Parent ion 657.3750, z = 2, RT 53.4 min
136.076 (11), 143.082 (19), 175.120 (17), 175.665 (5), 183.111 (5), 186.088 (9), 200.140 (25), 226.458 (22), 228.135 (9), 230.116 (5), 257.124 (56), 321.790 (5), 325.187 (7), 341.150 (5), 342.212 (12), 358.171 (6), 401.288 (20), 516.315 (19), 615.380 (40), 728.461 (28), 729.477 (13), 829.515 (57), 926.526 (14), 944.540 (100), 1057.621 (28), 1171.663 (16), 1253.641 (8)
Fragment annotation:
143.082  b2
175.120  y1
186.088  AN internal
200.140  NL-CO internal
228.135  NL internal
257.124  b3
401.288  y3
516.315  y4
615.380  y5
728.461  y6
829.515  y7
926.526  y8-H2O
944.540  y8
1057.621  y9
1171.663  y10
Assignment: AANLDTIVDLLR
Probability correct: 99%
Modified residues: none
Calculated mass: 1312.7351 Da
Mass error: +0.3 ppm
Explained intensity: 82%
Bond coverage: 9 of 11

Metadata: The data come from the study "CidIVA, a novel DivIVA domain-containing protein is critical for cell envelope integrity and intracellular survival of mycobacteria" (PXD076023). Sample conditions: organism: Mycobacterium smegmatis; material: cell lysate immunoprecipitate; treatment: anti-FLAG pull-down; time: 12 h growth. Enzyme used for proteolysis: trypsin. The mass spectrometer used was orbitrap, with HCD as the fragmentation method.